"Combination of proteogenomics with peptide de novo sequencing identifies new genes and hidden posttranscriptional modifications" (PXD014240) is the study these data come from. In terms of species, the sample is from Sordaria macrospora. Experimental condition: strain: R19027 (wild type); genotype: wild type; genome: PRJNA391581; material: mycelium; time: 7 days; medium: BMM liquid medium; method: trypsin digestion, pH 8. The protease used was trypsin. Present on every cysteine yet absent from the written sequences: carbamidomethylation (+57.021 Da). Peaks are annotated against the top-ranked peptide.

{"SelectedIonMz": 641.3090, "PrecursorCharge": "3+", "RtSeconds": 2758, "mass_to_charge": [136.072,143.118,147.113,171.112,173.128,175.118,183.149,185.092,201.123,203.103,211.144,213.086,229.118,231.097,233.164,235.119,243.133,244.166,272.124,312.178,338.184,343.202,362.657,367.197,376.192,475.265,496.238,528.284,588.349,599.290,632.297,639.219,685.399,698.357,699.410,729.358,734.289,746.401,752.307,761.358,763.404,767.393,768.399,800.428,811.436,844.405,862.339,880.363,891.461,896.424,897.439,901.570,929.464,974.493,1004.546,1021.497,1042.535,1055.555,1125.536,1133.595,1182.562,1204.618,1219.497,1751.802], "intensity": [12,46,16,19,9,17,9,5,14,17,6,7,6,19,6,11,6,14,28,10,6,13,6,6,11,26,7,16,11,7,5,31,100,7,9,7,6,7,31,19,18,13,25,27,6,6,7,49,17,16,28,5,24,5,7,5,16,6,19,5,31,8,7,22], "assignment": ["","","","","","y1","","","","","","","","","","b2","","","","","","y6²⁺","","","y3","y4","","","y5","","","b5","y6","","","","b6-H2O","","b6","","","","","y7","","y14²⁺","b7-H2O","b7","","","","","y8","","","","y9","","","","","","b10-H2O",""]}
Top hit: HPECDIQIEDPIVSNR (99%)
Molecular formula: C80H128N24O29S
Calculated monoisotopic mass: 1920.9000 Da
Mass error: +2.7 ppm
Explained intensity: 40%
Cleavages seen: 11 of 15
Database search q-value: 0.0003
From protein: Uncharacterized protein (SMACR_00634, A0A8S8ZTG5)
Position in protein: 204-219
Precursor neutral mass: 1920.905 Da
Residues the ladder does not order: H1-P2, E3-D5, S14-N15